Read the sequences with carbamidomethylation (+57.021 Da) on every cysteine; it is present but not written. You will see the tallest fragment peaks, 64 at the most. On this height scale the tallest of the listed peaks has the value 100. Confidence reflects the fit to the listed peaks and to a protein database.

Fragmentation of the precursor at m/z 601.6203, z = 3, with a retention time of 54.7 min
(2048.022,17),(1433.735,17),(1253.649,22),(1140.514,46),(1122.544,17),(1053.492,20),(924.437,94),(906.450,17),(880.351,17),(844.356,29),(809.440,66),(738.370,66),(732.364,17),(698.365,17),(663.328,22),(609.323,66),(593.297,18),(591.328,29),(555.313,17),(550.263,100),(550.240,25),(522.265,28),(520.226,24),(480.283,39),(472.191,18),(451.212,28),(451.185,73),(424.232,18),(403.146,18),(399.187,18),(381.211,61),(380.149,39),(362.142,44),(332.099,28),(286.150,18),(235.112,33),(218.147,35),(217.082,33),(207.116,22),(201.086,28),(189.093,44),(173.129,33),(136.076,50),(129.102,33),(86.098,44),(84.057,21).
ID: DTYAVISEDAEEVYAK (0.99)
Elemental formula: C79H119N17O31 | Bonds covered: 12 of 15 | Organism: Helicobacter pylori | Measured neutral mass: 1801.839 Da
Assignments:
218.147	y2
381.211	y3
480.283	y4
609.323	y5
738.370	y6
924.437	y8
1053.492	y9
1140.514	y10
217.082	b2
380.149	b3
451.185	b4
550.240	b5
663.328	b6
129.102	y1-H2O
732.364	b7-H2O
201.086	internal-AE
403.146	internal-SEDA
86.098	imm(L/I)
136.076	imm(Y)

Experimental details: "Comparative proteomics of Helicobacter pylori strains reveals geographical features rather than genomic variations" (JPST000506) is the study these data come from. Sample conditions: organism: Helicobacter pylori. The sample was digested using trypsin.